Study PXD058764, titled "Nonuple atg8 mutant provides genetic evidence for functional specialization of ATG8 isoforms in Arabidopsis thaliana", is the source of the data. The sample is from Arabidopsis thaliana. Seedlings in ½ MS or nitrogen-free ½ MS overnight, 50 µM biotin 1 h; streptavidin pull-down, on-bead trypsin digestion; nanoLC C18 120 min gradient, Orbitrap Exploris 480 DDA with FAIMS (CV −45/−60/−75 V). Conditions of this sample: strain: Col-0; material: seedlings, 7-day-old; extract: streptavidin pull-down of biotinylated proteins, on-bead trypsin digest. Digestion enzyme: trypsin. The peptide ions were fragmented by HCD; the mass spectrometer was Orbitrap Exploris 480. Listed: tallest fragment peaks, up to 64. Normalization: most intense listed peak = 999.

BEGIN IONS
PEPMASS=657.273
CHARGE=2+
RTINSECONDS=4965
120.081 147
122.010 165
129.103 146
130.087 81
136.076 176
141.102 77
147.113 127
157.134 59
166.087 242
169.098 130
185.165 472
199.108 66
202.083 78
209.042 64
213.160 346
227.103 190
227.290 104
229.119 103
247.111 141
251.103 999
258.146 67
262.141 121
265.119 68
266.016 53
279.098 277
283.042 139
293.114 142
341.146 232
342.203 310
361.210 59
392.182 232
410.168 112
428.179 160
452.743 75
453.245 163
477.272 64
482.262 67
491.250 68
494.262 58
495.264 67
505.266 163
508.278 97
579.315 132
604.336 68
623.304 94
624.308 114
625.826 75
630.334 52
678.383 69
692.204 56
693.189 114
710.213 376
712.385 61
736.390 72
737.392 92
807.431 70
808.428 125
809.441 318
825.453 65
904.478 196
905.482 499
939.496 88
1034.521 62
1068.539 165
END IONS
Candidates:
#1 IVEYVPENSC(+45.99)D: 0.99
Modifications: methylthio (MMTS) blocking on C10
Intensity explained: 31%
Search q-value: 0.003
Measured neutral mass: 1312.531 Da
Stretches of unproven order: I1-V2, P6-S9, C10-D11
Fragment annotation: {"Y immonium": 136.08, "a2": 185.17, "b2": 213.16, "y2": 283.04, "int. PEN": 341.15, "b3": 342.20, "int. VEY": 392.18, "int. PENS": 428.18, "a4": 477.27, "int. VEYV": 491.25, "b4": 505.27, "b5": 604.34, "y6-H2O": 692.20, "y6-NH3": 693.19, "y6": 710.21}